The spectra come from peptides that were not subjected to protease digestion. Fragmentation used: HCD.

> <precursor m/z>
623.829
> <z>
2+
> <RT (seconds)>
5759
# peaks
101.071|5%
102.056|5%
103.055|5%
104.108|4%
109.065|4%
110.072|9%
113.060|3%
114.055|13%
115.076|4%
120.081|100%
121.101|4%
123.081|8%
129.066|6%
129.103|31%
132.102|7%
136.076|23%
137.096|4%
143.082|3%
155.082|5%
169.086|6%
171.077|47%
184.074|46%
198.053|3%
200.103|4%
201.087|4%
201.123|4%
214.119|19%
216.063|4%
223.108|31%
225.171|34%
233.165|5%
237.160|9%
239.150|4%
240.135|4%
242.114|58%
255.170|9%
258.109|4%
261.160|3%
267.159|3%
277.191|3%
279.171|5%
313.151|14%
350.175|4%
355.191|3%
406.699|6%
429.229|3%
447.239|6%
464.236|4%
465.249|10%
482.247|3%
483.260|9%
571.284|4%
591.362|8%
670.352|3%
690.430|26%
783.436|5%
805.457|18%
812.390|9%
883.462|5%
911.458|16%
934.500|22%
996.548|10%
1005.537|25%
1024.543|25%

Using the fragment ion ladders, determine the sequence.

The uncharged mass of the precursor at m/z 623.829 (2+) is 1245.643 Da.

y series, C-terminal end first, starting from the mass of water plus a proton (19.018):
y2 223.108: +204.090 = possibly F + G
y? 591.362: +368.254 = a stretch of undetermined residues
y? 690.430: +99.068 = V
y? 805.457: +115.027 = D
y? 934.500: +129.043 = E
y? 1005.537: +71.037 = A
Mass difference, last y ion to MH+: 241.11 = a stretch of undetermined residues

b-ion ladder, read starting at the N-terminus, from a single proton (1.007):
b1 114.055: +113.048 = A with the terminal +42.01
b2 171.077: +57.022 = G
b3 242.114: +71.037 = A
b4 313.151: +71.037 = A
b? 812.390: +499.239 = a stretch of undetermined residues
b? 911.458: +99.068 = V
b? 1024.543: +113.085 = L/I
Difference between MH+ less water and the last b ion: 204.10 = possibly F + G

b 812.390 plus y 591.362 differs from the neutral mass plus two protons by 156.09 = R

These steps get as far as [+42.0106]-AGAAEDVRVL(204.090 Da), leaving the gaps open. Any L could be I.

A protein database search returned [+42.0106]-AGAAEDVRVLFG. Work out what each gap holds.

FG weighs 204.090, for the gap of 204.090.
The peptide's calculated mass is 1245.635 Da.

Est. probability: 0.99
Assigned peaks: 120.081: imm. F, 242.114: b3, 171.077: b2, 223.108: y2, 690.430: y6, 1005.537: y9, 1024.543: b10, 934.500: y8, 214.119: a3, 805.457: y7, 911.458: b9, 313.151: b4, 114.055: b1, 996.548: a10, 812.390: b8, 591.362: y5, 406.699: b8++, 129.066: internal GA, 102.056: imm. E, 883.462: a9, 101.071: internal GA-CO, 233.165: internal LF-CO, 201.087: internal AE, 200.103: internal GAA, 143.082: a2, 261.160: internal LF